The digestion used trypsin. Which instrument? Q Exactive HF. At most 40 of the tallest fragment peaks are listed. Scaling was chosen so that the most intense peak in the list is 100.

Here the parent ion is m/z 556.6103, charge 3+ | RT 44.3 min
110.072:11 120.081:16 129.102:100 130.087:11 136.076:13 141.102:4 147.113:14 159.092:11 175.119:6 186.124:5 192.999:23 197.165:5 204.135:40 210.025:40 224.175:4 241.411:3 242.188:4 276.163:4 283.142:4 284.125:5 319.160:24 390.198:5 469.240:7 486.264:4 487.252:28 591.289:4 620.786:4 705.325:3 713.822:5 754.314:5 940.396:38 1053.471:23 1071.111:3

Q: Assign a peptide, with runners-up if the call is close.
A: KLWGDRYFDPAN(deam)GK (confidence 99%)

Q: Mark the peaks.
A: y(1) 147.113, y(2) 204.135, y(3) 319.160, y(4) 390.198, y(5) 487.252, y(11) 2+ 620.786, y(12) 2+ 713.822, b(2) 242.188, b(9) 2+ 591.289, y(1)-H2O 129.102, y(1)-NH3 130.087, y(2)-H2O 186.124, b(2)-H2O 224.175, internal DPA 284.125, Imm-F 120.081, Imm-Y 136.076, Imm-W 159.092

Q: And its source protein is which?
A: Elongation factor 2 (EEF2, P13639), residues 259 to 272.

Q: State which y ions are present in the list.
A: y1, y2, y3, y4, y5, y11 and y12.

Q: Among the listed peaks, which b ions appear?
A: b2 and b9.

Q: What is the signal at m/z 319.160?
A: Assignment for m/z 319.160: y(3), i.e. the last 3 residues (NGK), charge 1+.